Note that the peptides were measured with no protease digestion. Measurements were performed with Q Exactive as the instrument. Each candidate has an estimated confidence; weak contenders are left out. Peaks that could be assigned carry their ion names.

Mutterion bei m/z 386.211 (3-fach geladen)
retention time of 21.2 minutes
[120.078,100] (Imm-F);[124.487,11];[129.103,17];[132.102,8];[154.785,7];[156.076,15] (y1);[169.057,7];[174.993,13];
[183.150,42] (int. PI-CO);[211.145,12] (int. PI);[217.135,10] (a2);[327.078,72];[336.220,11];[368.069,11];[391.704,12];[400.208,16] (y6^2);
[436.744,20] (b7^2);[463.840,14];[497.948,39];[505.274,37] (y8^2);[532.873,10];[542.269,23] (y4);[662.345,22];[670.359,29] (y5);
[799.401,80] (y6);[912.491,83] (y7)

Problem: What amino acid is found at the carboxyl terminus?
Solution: Histidine [H].

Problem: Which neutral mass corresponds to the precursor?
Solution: That works out to 1155.611 Da: (m/z − 1.00728) × 3.

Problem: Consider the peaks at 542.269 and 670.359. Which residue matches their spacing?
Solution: A difference of 128.090 is observed; it matches lysine (K), residue mass 128.095.

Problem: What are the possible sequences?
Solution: FPIEKTREH
Certainty: 0.99

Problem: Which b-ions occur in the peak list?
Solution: b7.

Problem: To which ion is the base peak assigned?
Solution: The ion at m/z 120.078 is Imm-F, corresponding to the immonium ion of phenylalanine.

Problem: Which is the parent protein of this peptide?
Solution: RNA polymerase II subunit A C-terminal domain phosphatase (CTDP1, Q9Y5B0), residues 649 to 657.

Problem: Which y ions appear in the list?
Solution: y1, y4, y5, y6, y7 and y8.